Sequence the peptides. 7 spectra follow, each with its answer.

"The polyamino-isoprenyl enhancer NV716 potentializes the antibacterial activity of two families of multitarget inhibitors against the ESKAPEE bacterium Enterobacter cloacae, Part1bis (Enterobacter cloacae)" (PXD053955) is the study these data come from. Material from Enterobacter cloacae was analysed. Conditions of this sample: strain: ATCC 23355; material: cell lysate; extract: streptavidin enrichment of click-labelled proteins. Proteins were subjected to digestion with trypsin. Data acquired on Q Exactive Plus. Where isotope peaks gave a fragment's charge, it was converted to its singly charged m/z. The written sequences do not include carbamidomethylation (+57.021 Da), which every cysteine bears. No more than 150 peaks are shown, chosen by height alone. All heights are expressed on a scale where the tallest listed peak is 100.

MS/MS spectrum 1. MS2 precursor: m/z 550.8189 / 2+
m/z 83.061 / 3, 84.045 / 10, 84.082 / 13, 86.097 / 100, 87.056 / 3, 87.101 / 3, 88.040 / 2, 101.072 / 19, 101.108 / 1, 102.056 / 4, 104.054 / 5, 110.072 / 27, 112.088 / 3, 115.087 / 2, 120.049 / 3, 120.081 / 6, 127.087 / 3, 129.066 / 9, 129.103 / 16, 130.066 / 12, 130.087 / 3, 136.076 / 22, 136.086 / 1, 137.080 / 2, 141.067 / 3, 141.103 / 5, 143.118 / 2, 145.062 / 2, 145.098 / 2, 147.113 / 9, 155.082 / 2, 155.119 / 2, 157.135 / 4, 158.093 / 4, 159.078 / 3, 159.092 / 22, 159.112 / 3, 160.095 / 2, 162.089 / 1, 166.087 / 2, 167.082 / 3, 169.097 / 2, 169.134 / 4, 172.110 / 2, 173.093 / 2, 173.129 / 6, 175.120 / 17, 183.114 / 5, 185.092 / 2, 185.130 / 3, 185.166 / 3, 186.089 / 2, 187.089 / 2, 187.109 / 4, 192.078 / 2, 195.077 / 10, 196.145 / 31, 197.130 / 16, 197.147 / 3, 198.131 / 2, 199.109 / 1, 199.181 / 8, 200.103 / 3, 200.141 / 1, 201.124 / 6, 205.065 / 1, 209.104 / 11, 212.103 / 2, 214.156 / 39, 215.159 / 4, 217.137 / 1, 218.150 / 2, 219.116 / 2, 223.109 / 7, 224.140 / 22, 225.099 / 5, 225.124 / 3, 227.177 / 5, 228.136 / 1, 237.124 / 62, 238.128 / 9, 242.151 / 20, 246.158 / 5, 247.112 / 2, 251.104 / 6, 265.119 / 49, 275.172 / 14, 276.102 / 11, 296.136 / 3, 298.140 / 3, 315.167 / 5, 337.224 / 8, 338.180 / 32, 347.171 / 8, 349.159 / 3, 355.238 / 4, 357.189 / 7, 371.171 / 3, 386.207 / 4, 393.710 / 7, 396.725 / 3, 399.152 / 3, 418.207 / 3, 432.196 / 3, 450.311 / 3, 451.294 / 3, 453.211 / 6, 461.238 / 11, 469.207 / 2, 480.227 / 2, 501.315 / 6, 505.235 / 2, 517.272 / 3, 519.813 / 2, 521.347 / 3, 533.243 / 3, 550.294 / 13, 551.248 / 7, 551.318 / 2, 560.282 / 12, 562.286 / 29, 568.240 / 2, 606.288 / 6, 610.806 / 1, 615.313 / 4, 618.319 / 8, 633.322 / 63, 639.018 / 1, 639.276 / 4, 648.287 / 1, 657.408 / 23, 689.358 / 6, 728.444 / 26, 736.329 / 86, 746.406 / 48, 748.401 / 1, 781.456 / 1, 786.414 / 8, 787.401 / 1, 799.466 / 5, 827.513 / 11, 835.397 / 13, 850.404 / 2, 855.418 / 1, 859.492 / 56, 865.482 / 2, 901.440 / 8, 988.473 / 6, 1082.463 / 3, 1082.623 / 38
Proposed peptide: QIIIATGEGAK
Confidence: very strong, 99%
Calculated monoisotopic mass: 1099.6237 Da; Error: -0.4 ppm; Residues whose order the peaks leave open: Q1-I2, G7-E8
Explained peaks:
m/z 84.05: imm(E-H2O)
m/z 84.08: imm(K-NH3)
m/z 86.10: imm(L/I)
m/z 87.10: imm(L/I) iso1
m/z 101.07: a1+
m/z 101.11: imm(K)
m/z 102.06: imm(E)
m/z 129.10: y1-H2O+
m/z 130.09: y1-NH3+
m/z 147.11: y1+
m/z 200.14: y2-H2O+
m/z 201.12: y2-NH3+
m/z 214.16: a2+
m/z 215.16: a2+ iso1
m/z 218.15: y2+
m/z 224.14: b2-H2O+
m/z 225.12: b2-NH3+
m/z 242.15: b2+
m/z 275.17: y3+
m/z 337.22: b3-H2O+
m/z 355.24: b3+
m/z 386.21: y4-H2O+
m/z 450.31: b4-H2O+
m/z 451.29: b4-NH3+
m/z 461.24: y5+
m/z 521.35: b5-H2O+
m/z 562.29: y6+
m/z 615.31: y7-H2O+
m/z 633.32: y7+
m/z 746.41: y8+
m/z 859.49: y9+
m/z 865.48: b9-H2O+

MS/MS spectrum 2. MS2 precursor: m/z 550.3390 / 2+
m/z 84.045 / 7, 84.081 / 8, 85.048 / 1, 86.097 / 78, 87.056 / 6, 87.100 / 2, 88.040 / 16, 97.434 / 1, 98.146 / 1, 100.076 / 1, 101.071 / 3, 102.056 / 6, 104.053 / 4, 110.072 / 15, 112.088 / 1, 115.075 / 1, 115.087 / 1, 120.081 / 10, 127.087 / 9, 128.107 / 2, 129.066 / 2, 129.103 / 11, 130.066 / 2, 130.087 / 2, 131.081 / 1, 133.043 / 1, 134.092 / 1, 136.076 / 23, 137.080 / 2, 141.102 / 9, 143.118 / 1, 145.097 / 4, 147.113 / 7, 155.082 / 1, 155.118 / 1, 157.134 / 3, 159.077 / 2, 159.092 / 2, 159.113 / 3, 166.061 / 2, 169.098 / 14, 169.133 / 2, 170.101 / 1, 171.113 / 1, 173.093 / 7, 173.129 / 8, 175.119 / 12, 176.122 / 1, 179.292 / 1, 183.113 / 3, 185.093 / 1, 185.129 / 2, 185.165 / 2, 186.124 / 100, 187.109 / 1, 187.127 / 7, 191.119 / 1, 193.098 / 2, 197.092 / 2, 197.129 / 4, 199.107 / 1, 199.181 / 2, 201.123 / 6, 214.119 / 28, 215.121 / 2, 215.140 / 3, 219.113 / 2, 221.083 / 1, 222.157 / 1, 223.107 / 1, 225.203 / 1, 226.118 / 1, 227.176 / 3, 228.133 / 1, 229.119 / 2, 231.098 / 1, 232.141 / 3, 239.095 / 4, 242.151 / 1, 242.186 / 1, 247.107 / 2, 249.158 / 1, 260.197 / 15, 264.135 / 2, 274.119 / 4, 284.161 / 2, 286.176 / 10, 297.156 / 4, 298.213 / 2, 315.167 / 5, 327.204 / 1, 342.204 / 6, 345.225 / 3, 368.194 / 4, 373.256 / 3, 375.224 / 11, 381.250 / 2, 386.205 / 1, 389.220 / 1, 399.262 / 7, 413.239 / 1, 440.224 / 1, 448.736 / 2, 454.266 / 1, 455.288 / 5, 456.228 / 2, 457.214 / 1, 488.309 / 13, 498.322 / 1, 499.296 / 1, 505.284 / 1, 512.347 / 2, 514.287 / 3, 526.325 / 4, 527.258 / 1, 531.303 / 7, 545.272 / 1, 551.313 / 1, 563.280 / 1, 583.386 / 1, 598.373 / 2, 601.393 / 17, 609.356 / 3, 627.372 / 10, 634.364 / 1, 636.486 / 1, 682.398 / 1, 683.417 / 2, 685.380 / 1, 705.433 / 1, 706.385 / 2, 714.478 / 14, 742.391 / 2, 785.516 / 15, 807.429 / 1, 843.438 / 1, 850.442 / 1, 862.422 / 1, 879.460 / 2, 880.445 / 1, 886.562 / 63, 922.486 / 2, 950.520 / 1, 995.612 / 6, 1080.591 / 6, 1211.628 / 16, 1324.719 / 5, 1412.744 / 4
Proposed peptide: NVTAILLDLK
Confidence: very strong, 99%
Calculated monoisotopic mass: 1098.6649 Da; Error: -1.3 ppm; Protein match: Ribonuclease BN (rbn, A0A4Q2E9Y0); Residues whose order the peaks leave open: N1-V2
Explained peaks:
m/z 84.08: imm(K-NH3)
m/z 86.10: imm(L/I)
m/z 87.06: a1+
m/z 87.10: imm(L/I) iso1
m/z 88.04: imm(D)
m/z 129.10: y1-H2O+
m/z 130.09: y1-NH3+
m/z 145.10: int(TA-CO)
m/z 147.11: y1+
m/z 155.08: int(TA-H2O)
m/z 157.13: int(AI-CO)
m/z 173.09: int(TA)
m/z 173.13: int(VT-CO)
m/z 183.11: int(VT-H2O)
m/z 185.13: int(AI)
m/z 186.12: a2+
m/z 187.13: a2+ iso1
m/z 197.09: b2-NH3+
m/z 199.18: int(IL-CO)
m/z 201.12: int(VT)
m/z 214.12: b2+
m/z 215.12: b2+ iso1
m/z 227.18: int(IL)
m/z 229.12: int(LD)
m/z 242.19: y2-H2O+
m/z 260.20: y2+
m/z 286.18: int(TAI)
m/z 297.16: b3-H2O+
m/z 298.21: int(AIL)
m/z 315.17: b3+
m/z 342.20: int(LLD)
m/z 368.19: b4-H2O+
m/z 375.22: y3+
m/z 386.21: b4+
m/z 399.26: int(TAIL)
m/z 455.29: int(ILLD)
m/z 488.31: y4+
m/z 583.39: y5-H2O+
m/z 601.39: y5+
m/z 714.48: y6+
m/z 785.52: y7+
m/z 886.56: y8+

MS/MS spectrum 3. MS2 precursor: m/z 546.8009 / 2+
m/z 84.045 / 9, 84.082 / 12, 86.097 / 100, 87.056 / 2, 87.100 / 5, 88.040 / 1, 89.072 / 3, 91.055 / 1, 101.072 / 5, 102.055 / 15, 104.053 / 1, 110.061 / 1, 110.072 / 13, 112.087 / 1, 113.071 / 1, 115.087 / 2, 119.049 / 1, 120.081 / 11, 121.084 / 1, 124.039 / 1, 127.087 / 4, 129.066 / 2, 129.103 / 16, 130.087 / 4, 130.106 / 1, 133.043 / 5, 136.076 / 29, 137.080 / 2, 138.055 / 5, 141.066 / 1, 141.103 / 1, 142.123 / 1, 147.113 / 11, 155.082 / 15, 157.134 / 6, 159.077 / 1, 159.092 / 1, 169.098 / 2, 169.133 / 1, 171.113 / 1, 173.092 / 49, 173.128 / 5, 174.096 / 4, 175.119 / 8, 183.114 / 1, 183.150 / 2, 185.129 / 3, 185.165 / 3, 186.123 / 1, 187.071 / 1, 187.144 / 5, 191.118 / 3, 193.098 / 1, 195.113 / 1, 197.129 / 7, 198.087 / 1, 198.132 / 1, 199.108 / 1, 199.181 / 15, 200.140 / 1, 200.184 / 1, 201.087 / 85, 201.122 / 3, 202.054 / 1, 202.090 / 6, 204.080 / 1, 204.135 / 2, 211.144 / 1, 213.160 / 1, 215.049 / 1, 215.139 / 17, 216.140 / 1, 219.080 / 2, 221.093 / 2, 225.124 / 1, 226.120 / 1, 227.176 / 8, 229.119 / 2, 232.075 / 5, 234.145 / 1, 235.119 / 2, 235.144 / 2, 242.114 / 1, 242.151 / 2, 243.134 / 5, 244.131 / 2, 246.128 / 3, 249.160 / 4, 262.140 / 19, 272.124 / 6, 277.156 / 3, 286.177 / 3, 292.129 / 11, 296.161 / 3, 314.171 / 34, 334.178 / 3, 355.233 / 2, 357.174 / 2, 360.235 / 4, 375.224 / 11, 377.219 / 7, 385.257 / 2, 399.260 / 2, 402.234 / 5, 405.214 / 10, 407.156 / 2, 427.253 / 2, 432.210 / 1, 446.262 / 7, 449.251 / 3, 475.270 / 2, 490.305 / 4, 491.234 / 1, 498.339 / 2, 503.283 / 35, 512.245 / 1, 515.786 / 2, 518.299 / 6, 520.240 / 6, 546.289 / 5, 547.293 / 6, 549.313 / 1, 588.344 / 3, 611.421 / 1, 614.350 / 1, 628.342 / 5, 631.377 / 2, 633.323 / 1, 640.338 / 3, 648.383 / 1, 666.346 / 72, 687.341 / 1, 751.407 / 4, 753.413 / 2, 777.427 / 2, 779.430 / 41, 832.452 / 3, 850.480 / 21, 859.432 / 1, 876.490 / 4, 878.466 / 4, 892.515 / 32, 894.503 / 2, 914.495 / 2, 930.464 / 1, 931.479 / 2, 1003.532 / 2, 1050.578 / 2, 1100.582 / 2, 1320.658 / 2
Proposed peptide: AELLYGAIDK
Confidence: very strong, 99%
Calculated monoisotopic mass: 1091.5863 Da; Error: +0.9 ppm; Protein match: Phosphoserine aminotransferase (serC, A0A7H8UIP9); Residues whose order the peaks leave open: A1-E2
Explained peaks:
m/z 84.05: imm(E-H2O)
m/z 84.08: imm(K-NH3)
m/z 86.10: imm(L/I)
m/z 87.10: imm(L/I) iso1
m/z 88.04: imm(D)
m/z 101.07: int(GA-CO)
m/z 102.06: imm(E)
m/z 129.07: int(GA)
m/z 129.10: y1-H2O+
m/z 130.09: y1-NH3+
m/z 130.11: y1-H2O+ iso1
m/z 136.08: imm(Y)
m/z 137.08: imm(Y) iso1
m/z 147.11: y1+
m/z 157.13: int(AI-CO)
m/z 173.09: a2+
m/z 174.10: a2+ iso1
m/z 185.13: int(AI)
m/z 193.10: int(YG-CO)
m/z 199.18: int(LL-CO)
m/z 200.18: int(LL-CO) iso1
m/z 201.09: b2+
m/z 201.12: int(ID-CO)
m/z 202.09: b2+ iso1
m/z 215.14: int(EL-CO)
m/z 216.14: int(EL-CO) iso1
m/z 221.09: int(YG)
m/z 225.12: int(EL-H2O)
m/z 227.18: int(LL)
m/z 229.12: int(ID)
m/z 242.15: int(GAI)
m/z 243.13: int(EL)
m/z 244.13: y2-H2O+
m/z 249.16: int(LY-CO)
m/z 262.14: y2+
m/z 277.16: int(LY)
m/z 286.18: a3+
m/z 292.13: int(YGA)
m/z 296.16: b3-H2O+
m/z 314.17: b3+
m/z 334.18: int(LYG)
m/z 375.22: y3+
m/z 399.26: a4+
m/z 405.21: int(LYGA)
m/z 427.25: b4+
m/z 446.26: y4+
m/z 503.28: y5+
m/z 666.35: y6+
m/z 779.43: y7+
m/z 892.52: y8+

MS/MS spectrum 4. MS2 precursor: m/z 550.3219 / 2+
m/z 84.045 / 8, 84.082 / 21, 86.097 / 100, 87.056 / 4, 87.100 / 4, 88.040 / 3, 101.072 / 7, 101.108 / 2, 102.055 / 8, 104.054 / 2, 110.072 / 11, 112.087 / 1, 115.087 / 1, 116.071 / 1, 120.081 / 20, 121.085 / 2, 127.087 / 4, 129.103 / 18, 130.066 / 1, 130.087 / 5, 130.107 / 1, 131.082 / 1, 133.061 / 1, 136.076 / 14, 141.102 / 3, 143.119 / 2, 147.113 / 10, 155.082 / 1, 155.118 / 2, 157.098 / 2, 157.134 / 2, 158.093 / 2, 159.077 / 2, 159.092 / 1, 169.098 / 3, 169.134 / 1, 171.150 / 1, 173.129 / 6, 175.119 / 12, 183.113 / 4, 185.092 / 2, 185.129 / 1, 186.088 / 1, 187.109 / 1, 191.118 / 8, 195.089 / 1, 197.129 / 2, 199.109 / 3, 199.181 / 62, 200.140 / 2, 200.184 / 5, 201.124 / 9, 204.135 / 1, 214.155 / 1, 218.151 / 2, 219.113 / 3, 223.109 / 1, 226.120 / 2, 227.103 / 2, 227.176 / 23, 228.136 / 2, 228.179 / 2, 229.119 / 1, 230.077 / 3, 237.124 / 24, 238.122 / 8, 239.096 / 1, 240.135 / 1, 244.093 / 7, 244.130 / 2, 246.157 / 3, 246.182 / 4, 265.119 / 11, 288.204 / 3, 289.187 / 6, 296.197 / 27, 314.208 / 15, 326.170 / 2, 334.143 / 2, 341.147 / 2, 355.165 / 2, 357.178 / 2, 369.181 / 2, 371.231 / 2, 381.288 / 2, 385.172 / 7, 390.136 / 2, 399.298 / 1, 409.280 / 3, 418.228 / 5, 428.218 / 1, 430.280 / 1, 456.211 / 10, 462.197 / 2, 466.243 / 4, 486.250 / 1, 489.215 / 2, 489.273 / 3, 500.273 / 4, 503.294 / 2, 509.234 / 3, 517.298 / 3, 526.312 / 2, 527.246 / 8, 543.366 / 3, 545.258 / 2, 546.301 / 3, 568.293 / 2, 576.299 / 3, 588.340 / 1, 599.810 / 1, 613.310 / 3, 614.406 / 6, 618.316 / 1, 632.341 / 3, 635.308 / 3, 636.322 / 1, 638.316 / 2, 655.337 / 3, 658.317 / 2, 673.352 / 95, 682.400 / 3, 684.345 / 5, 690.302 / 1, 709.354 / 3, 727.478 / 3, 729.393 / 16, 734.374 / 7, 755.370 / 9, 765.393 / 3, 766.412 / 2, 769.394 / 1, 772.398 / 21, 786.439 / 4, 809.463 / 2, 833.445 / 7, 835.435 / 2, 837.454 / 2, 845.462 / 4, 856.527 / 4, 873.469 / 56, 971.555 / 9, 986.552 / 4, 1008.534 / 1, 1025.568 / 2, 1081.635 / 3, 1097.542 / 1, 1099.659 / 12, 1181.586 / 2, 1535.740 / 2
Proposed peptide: IISIPSAEAAK
Confidence: very strong, 99%
Calculated monoisotopic mass: 1098.6285 Da; Error: +0.7 ppm; Protein match: DNA topoisomerase 4 subunit A (parC, A0A7H8UG55); Residues whose order the peaks leave open: S6-A7
Explained peaks:
m/z 84.05: imm(E-H2O)
m/z 84.08: imm(K-NH3)
m/z 86.10: imm(L/I)
m/z 87.10: imm(L/I) iso1
m/z 101.11: imm(K)
m/z 102.06: imm(E)
m/z 129.10: y1-H2O+
m/z 130.09: y1-NH3+
m/z 130.11: y1-H2O+ iso1
m/z 131.08: int(SA-CO)
m/z 147.11: y1+
m/z 157.10: int(PS-CO)
m/z 159.08: int(SA)
m/z 185.09: int(PS)
m/z 199.18: a2+
m/z 200.14: y2-H2O+
m/z 200.18: a2+ iso1
m/z 201.12: y2-NH3+
m/z 218.15: y2+
m/z 227.18: b2+
m/z 228.18: b2+ iso1
m/z 289.19: y3+
m/z 296.20: b3-H2O+
m/z 314.21: b3+
m/z 385.17: int(PSAE)
m/z 409.28: b4-H2O+
m/z 418.23: y4+
m/z 456.21: int(PSAEA)
m/z 527.25: int(PSAEAA)
m/z 576.30: y6+
m/z 655.34: y7-H2O+
m/z 673.35: y7+
m/z 786.44: y8+
m/z 873.47: y9+
m/z 986.55: y10+

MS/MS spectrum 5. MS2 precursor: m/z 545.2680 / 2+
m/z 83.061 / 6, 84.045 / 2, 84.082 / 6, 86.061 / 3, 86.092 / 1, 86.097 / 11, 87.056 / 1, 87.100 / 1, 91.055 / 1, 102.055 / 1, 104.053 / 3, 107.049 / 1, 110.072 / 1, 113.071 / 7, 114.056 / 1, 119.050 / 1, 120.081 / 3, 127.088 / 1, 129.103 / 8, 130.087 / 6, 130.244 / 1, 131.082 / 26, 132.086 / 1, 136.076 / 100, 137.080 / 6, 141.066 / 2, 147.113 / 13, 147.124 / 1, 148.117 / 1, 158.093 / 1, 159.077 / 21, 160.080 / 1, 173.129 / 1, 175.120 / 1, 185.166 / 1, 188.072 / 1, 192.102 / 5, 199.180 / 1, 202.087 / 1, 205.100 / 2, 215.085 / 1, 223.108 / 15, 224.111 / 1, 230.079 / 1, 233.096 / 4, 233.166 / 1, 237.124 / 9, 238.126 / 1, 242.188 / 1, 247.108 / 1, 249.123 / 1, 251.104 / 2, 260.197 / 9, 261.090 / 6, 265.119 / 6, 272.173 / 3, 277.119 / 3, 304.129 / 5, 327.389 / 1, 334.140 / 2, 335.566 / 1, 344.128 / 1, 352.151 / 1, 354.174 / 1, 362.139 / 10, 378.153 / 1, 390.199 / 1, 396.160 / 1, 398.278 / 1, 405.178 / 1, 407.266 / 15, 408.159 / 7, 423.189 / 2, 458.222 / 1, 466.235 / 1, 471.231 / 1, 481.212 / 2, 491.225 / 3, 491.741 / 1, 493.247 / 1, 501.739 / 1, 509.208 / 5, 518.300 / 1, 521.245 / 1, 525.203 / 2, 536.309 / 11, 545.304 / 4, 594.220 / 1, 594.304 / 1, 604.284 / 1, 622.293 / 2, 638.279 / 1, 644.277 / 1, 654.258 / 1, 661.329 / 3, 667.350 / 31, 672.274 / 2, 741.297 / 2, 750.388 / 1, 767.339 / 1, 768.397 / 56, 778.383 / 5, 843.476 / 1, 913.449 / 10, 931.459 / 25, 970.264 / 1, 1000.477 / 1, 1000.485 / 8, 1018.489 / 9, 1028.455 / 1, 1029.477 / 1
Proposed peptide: ASYTMEFLK
Confidence: very strong, 99%
Calculated monoisotopic mass: 1088.5212 Da; Error: +0.2 ppm; Residues whose order the peaks leave open: none
Explained peaks:
m/z 84.05: imm(E-H2O)
m/z 84.08: imm(K-NH3)
m/z 86.10: imm(L/I)
m/z 87.10: imm(L/I) iso1
m/z 102.06: imm(E)
m/z 104.05: imm(M)
m/z 120.08: imm(F)
m/z 129.10: y1-H2O+
m/z 130.09: y1-NH3+
m/z 131.08: a2+
m/z 132.09: a2+ iso1
m/z 136.08: imm(Y)
m/z 137.08: imm(Y) iso1
m/z 141.07: b2-H2O+
m/z 147.11: y1+
m/z 148.12: y1+ iso1
m/z 159.08: b2+
m/z 160.08: b2+ iso1
m/z 205.10: int(TM-CO)
m/z 215.09: int(TM-H2O)
m/z 223.11: int(SY-CO)
m/z 224.11: int(SY-CO) iso1
m/z 233.10: int(TM)
m/z 237.12: int(YT-CO)
m/z 238.13: int(YT-CO) iso1
m/z 242.19: y2-H2O+
m/z 247.11: int(YT-H2O)
m/z 249.12: int(EF-CO)
m/z 251.10: int(SY)
m/z 260.20: y2+
m/z 261.09: int(ME)
m/z 265.12: int(YT)
m/z 277.12: int(EF)
m/z 304.13: b3-H2O+
m/z 334.14: int(SYT-H2O)
m/z 344.13: int(TME-H2O)
m/z 352.15: int(SYT)
m/z 362.14: int(TME)
m/z 396.16: int(YTM)
m/z 405.18: b4-H2O+
m/z 407.27: y3+
m/z 408.16: int(MEF)
m/z 423.19: b4+
m/z 466.24: y7++
m/z 509.21: int(TMEF)
m/z 518.30: y4-H2O+
m/z 521.25: int(MEFL)
m/z 525.20: int(YTME)
m/z 536.31: y4+
m/z 667.35: y5+
m/z 750.39: y6-H2O+
m/z 768.40: y6+
m/z 913.45: y7-H2O+
m/z 931.46: y7+
m/z 1000.48: y8-H2O+
m/z 1018.49: y8+

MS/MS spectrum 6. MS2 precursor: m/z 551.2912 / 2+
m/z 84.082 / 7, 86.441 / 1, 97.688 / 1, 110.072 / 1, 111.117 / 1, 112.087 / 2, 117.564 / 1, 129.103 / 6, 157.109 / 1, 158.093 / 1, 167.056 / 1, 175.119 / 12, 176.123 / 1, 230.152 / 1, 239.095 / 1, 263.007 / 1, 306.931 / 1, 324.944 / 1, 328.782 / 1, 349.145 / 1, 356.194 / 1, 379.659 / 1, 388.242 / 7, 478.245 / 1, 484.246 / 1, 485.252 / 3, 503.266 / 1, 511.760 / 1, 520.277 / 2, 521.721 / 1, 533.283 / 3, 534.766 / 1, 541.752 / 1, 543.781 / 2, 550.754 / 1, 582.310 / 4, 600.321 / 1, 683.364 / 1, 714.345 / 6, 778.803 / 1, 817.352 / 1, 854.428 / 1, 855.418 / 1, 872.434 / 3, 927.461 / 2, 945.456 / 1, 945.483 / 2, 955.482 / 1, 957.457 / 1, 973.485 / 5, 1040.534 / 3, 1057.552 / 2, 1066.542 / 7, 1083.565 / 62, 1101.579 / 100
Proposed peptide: KTGNTPDGRR
Confidence: very strong, 99%
Calculated monoisotopic mass: 1100.5687 Da; Error: -0.7 ppm; Residues whose order the peaks leave open: G3-T5, G8-R9
Explained peaks:
m/z 84.08: imm(K-NH3)
m/z 112.09: imm(R-NH3)
m/z 157.11: y1-H2O+
m/z 158.09: y1-NH3+
m/z 175.12: y1+
m/z 176.12: y1+ iso1
m/z 230.15: b2+
m/z 388.24: y3+
m/z 478.25: y9-H2O++
m/z 484.25: b5-H2O+
m/z 485.25: y4-H2O+
m/z 503.27: y4+
m/z 582.31: y5-H2O+
m/z 600.32: y5+
m/z 683.36: y6-H2O+
m/z 714.35: b7+
m/z 854.43: y8-H2O+
m/z 855.42: y8-NH3+
m/z 872.43: y8+
m/z 927.46: b9+
m/z 955.48: y9-H2O+
m/z 973.49: y9+
m/z 1101.58: parent+

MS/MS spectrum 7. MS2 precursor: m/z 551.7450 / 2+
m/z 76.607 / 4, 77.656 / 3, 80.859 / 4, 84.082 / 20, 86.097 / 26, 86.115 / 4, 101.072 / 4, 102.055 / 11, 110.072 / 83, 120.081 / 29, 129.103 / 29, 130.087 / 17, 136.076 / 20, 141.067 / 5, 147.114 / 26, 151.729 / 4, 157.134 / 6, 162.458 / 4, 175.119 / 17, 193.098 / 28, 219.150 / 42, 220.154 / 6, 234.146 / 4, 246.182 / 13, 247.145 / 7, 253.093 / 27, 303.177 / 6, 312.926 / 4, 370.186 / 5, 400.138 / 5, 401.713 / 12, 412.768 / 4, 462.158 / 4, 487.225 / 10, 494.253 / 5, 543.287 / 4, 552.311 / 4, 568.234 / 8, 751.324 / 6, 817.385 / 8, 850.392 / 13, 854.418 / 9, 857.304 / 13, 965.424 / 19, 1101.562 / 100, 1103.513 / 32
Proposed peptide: HDVTDCEVK
Confidence: very strong, 99%
Calculated monoisotopic mass: 1101.4761 Da; Error: -0.6 ppm; Residues whose order the peaks leave open: T4-D5, C6-E7
Explained peaks:
m/z 84.08: imm(K-NH3)
m/z 102.06: imm(E)
m/z 110.07: imm(H)
m/z 129.10: y1-H2O+
m/z 130.09: y1-NH3+
m/z 147.11: y1+
m/z 246.18: y2+
m/z 253.09: b2+
m/z 568.23: b5+
m/z 751.32: y6+
m/z 850.39: y7+
m/z 857.30: b7+
m/z 965.42: y8+